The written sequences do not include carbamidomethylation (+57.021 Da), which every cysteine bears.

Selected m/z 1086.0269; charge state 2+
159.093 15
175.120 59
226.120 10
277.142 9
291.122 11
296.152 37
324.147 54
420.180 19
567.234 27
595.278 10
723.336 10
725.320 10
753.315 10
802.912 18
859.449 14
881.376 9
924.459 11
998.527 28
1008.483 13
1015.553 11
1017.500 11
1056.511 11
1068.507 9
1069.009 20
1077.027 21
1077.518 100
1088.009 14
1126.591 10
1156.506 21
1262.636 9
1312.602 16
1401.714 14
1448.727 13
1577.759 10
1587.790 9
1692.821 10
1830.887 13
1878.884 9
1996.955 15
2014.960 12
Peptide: HWNEWGAFQPQMQSLRR
Estimated probability: 90%
Mass error: +5.2 ppm
Intensity explained: 73%
Bonds covered: 7 of 16
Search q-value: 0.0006
Protein's organism: Homo sapiens
Measured neutral mass: 2170.039 Da
Residues whose order the peaks leave open: N3-E4, G6-A7, F8-Q9, P10-R16
Fragment assignments:
159.093 15 W immonium
175.120 59 y1
226.120 10 internal-QP
277.142 9 unknown
291.122 11 unknown
296.152 37 a2
324.147 54 b2
420.180 19 b3-H2O
567.234 27 b4
595.278 10 unknown
723.336 10 unknown
725.320 10 a5
753.315 10 b5
802.912 18 y13²⁺
859.449 14 unknown
881.376 9 b7
924.459 11 y15²⁺
998.527 28 y8-NH3
1008.483 13 y16-H2O²⁺
1015.553 11 y8
1017.500 11 y16²⁺
1056.511 11 unknown
1068.507 9 unknown
1069.009 20 unknown
1077.027 21 p-H2O²⁺
1077.518 100 p-NH3²⁺
1088.009 14 unknown
1126.591 10 y9-NH3
1156.506 21 b9
1262.636 9 unknown
1312.602 16 unknown
1401.714 14 y12-NH3
1448.727 13 unknown
1577.759 10 unknown
1587.790 9 y13-NH3
1692.821 10 unknown
1830.887 13 y15-NH3
1878.884 9 unknown
1996.955 15 unknown
2014.960 12 unknown

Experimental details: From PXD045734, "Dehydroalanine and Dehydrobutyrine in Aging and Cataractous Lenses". Organism(s): Homo sapiens. Experimental condition: material: lens fiber cells; extract: urea-insoluble fraction. Cleavage enzyme: trypsin. Data were collected with HCD fragmentation on Q Exactive.